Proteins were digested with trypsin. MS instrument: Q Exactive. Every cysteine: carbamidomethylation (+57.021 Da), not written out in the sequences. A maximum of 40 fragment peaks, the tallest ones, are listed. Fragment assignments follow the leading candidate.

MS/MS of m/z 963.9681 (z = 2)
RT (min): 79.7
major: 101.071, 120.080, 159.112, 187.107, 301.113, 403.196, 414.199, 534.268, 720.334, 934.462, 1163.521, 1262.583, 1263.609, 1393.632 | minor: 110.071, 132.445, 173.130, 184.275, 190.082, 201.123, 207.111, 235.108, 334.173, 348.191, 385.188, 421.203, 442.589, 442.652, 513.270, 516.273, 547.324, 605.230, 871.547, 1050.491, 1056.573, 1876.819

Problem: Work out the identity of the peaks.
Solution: y4 534.268 | y6 720.334 | y8 934.462 | y10 1163.521 | y11 1262.583 | y12 1393.632 | b2 187.107 | b3 334.173 | b4 421.203 | b4-H2O 403.196 | b5-H2O 516.273 | a2 159.112 | SI internal 201.123 | FS-CO internal 207.111 | FS internal 235.108 | FSI internal 348.191 | immonium F 120.080

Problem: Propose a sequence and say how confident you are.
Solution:
- SVFSIMVNDTIADEVMR [0.99]

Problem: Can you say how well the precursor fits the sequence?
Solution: That is an error of -0.5 ppm, since the calculated m/z is 963.9686.

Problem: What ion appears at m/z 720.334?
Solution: m/z 720.334 corresponds to y6, i.e. the last 6 residues (ADEVMR), charge 1+.